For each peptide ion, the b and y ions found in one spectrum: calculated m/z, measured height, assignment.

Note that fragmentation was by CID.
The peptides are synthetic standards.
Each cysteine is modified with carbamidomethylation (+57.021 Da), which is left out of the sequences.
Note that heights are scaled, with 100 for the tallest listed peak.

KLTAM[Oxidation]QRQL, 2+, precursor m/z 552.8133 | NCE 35
242.1863 | 15 "b2+"
260.1605 | 5 "y2+"
281.1569 | 2 "b5++"
343.2340 | 4 "b3+"
345.1862 | 1 "b6++"
346.1814 | 1 "y5++"
381.7000 | 2 "y6++"
414.2711 | 5 "b4+"
416.2616 | 7 "y3+"
423.2367 | 6 "b7++"
432.2238 | 6 "y7++"
487.2660 | 39 "b8++"
488.7658 | 13 "y8++"
544.3202 | 100 "y4+"
561.3065 | 1 "b5+"
689.3651 | 2 "b6+"
691.3556 | 15 "y5+"
762.3927 | 22 "y6+"
845.4662 | 11 "b7+"
863.4404 | 72 "y7+"
973.5248 | 2 "b8+"
976.5244 | 37 "y8+"

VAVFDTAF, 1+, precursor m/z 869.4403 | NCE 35
417.2496 | 4 "b4+"
532.2766 | 8 "b5+"
600.2664 | 8 "y5+"
633.3243 | 15 "b6+"
699.3348 | 5 "y6+"
704.3614 | 100 "b7+"
770.3719 | 2 "y7+"

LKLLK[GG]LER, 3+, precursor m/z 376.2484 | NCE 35
175.1190 | 14 "y1+"
209.1264 | 3 "y3++"
234.6808 | 1 "b4++"
242.1863 | 17 "b2+"
304.1616 | 36 "y2+"
330.1954 | 85 "y4++"
355.2704 | 69 "b3+"
386.7374 | 16 "y5++"
412.2918 | 11 "b6++"
417.2456 | 95 "y3+"
443.2794 | 52 "y6++"
468.3544 | 32 "b4+"
476.8131 | 4 "b7++"
507.3269 | 100 "y7++"
659.3835 | 5 "y4+"
710.4923 | 4 "b5+"

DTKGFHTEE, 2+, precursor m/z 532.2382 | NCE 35
217.0819 | 4 "b2+"
277.1030 | 2 "y2+"
343.6665 | 4 "b6++"
345.1768 | 1 "b3+"
360.1534 | 2 "y6++"
378.1507 | 7 "y3+"
394.1903 | 4 "b7++"
402.1983 | 2 "b4+"
424.2009 | 18 "y7++"
458.7116 | 24 "b8++"
474.7247 | 100 "y8++"
515.2096 | 19 "y4+"
549.2667 | 4 "b5+"
662.2780 | 3 "y5+"
686.3256 | 18 "b6+"
719.2995 | 28 "y6+"
787.3734 | 8 "b7+"
847.3945 | 8 "y7+"
916.4159 | 2 "b8+"

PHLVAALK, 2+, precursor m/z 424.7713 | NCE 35
147.1128 | 5 "y1+"
235.1190 | 76 "b2+"
260.1969 | 3 "y2+"
331.2340 | 2 "y3+"
348.2030 | 6 "b3+"
376.2449 | 92 "y7++"
402.2711 | 6 "y4+"
447.2714 | 3 "b4+"
501.3395 | 24 "y5+"
518.3085 | 2 "b5+"
589.3456 | 8 "b6+"
614.4236 | 100 "y6+"
702.4297 | 15 "b7+"
751.4825 | 9 "y7+"

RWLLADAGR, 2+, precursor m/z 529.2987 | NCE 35
175.1190 | 7 "y1+"
303.1775 | 79 "y3+"
343.1877 | 4 "b2+"
418.2045 | 2 "y4+"
456.2718 | 1 "b3+"
489.2416 | 1 "y5+"
569.3558 | 3 "b4+"
602.3256 | 2 "y6+"
640.3929 | 3 "b5+"
715.4097 | 6 "y7+"
755.4199 | 100 "b6+"
826.4570 | 3 "b7+"
883.4785 | 5 "b8+"
901.4890 | 13 "y8+"

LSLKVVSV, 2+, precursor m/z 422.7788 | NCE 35
201.1234 | 42 "b2+"
205.1183 | 51 "y2+"
304.1867 | 7 "y3+"
314.2074 | 3 "b3+"
322.7207 | 11 "y6++"
364.2393 | 17 "b7++"
366.2367 | 4 "y7++"
403.2551 | 6 "y4+"
442.3024 | 4 "b4+"
531.3501 | 22 "y5+"
541.3708 | 8 "b5+"
640.4392 | 79 "b6+"
644.4341 | 100 "y6+"
727.4713 | 54 "b7+"
731.4662 | 29 "y7+"

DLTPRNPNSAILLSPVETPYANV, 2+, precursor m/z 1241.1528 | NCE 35
563.2824 | 20 "y5+"
664.3301 | 9 "y6+"
697.3628 | 7 "b6+"
793.3727 | 2 "y7+"
908.4584 | 9 "b8+"
909.4915 | 9 "b17++"
960.0153 | 4 "b18++"
989.4938 | 37 "y9+"
995.4905 | 9 "b9+"
1066.5276 | 7 "b10+"
1076.5259 | 100 "y10+"
1090.0734 | 4 "b20++"
1125.5919 | 13 "b21++"
1127.0973 | 17 "y21++"
1179.6117 | 28 "b11+"
1182.6133 | 37 "b22++"
1183.6394 | 52 "y22++"
1189.6100 | 9 "y11+"
1292.6957 | 13 "b12+"
1302.6940 | 13 "y12+"
1405.7798 | 78 "b13+"
1415.7781 | 4 "y13+"
1492.8118 | 41 "b14+"
1688.9330 | 7 "b16+"
1784.9429 | 4 "y17+"
1817.9756 | 7 "b17+"
1919.0233 | 13 "b18+"

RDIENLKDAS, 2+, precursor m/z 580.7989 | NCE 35
272.1353 | 7 "b2+"
292.1139 | 2 "y3+"
385.2194 | 4 "b3+"
420.2089 | 15 "y4+"
435.2456 | 6 "b7++"
492.7591 | 100 "b8++"
502.7484 | 2 "y9++"
514.2620 | 22 "b4+"
528.2776 | 97 "b9++"
533.2930 | 5 "y5+"
628.3049 | 16 "b5+"
647.3359 | 4 "y6+"
741.3890 | 60 "b6+"
776.3785 | 2 "y7+"
869.4839 | 20 "b7+"
889.4625 | 6 "y8+"
984.5109 | 2 "b8+"

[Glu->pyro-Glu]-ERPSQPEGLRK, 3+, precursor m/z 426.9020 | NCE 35
147.1128 | 2 "y1+"
226.6162 | 3 "b4++"
237.1634 | 13 "y4++"
268.1404 | 20 "b2+"
290.6455 | 3 "b5++"
303.2139 | 3 "y2+"
339.1719 | 3 "b6++"
350.2110 | 100 "y6++"
365.1932 | 4 "b3+"
403.6932 | 2 "b7++"
416.2980 | 5 "y3+"
452.2252 | 15 "b4+"
473.3195 | 55 "y4+"
506.2827 | 11 "y9++"
566.7965 | 14 "b10++"
580.2838 | 86 "b5+"
584.3333 | 3 "y10++"
602.3621 | 14 "y5+"
699.4148 | 39 "y6+"
806.3792 | 3 "b7+"

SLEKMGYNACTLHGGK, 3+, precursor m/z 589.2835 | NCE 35
199.6110 | 1 "y4++"
201.1234 | 10 "b2+"
204.1343 | 1 "y2+"
261.1557 | 13 "y3+"
306.6768 | 1 "y6++"
323.6651 | 3 "b6++"
330.1660 | 6 "b3+"
386.6922 | 7 "y7++"
398.2146 | 16 "y4+"
405.1967 | 5 "b7++"
422.2107 | 8 "y8++"
458.2609 | 7 "b4+"
462.2182 | 8 "b8++"
479.2322 | 11 "y9++"
497.7368 | 11 "b9++"
511.2987 | 14 "y5+"
560.7639 | 30 "y10++"
577.7521 | 45 "b10++"
612.3464 | 30 "y6+"
628.2759 | 2 "b11++"
646.3229 | 10 "b6+"
654.7948 | 32 "y12++"
684.8179 | 2 "b12++"
718.8423 | 40 "y13++"
753.3474 | 26 "b13++"
772.3770 | 35 "y7+"
781.8582 | 5 "b14++"
783.3636 | 100 "y14++"
809.3862 | 11 "b7+"
810.3689 | 12 "b15++"
839.9056 | 5 "y15++"
843.4141 | 14 "y8+"
923.4291 | 7 "b8+"
957.4571 | 3 "y9+"
994.4662 | 8 "b9+"

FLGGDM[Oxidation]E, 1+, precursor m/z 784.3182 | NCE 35
261.1598 | 3 "b2+"
295.0958 | 19 "y2+"
410.1228 | 10 "y3+"
467.1442 | 9 "y4+"
490.2296 | 26 "b5+"
524.1657 | 100 "y5+"
637.2498 | 36 "y6+"

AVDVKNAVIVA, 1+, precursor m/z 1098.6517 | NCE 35
385.2082 | 2 "b4+"
513.3031 | 3 "b5+"
627.3461 | 7 "b6+"
698.3832 | 8 "b7+"
714.4509 | 3 "y7+"
797.4516 | 34 "b8+"
813.5193 | 13 "y8+"
910.5356 | 62 "b9+"
928.5462 | 1 "y9+"
1009.6041 | 100 "b10+"